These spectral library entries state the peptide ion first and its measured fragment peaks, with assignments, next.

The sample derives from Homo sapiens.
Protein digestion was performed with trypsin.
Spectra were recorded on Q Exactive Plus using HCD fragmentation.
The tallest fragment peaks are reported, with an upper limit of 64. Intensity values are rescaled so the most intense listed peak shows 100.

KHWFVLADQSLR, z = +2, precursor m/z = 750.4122
110.071	39	Imm-H
116.577	7	?
120.081	13	Imm-F
127.259	5	?
129.102	28	?
136.076	11	?
159.092	8	Imm-W
171.113	9	?
175.119	10	y1
231.124	51	?
235.119	5	?
266.161	32	b2
267.113	5	?
295.111	9	?
296.150	7	internal HW-CO
324.147	20	internal HW
408.194	12	?
411.591	5	?
452.241	17	b3
503.296	17	y4
541.350	5	?
581.277	6	?
599.303	6	b4
618.326	9	y5
677.368	6	y11-H2O(2+)
679.310	7	?
686.360	51	y11(2+)
689.356	18	y6
691.360	8	?
716.689	8	?
717.362	11	?
717.679	6	?
728.912	6	?
732.347	6	?
741.370	12	?
742.387	9	?
763.656	6	?
802.438	32	y7
842.717	11	?
843.051	8	?
852.380	8	?
864.058	10	?
864.397	10	?
893.500	44	?
901.519	25	y8
910.964	7	?
961.508	7	?
981.427	11	?
1021.596	8	?
1026.015	9	?
1048.581	59	y9
1050.570	7	?
1094.514	31	?
1207.609	10	?
1234.659	100	y10
Estimated confidence: very strong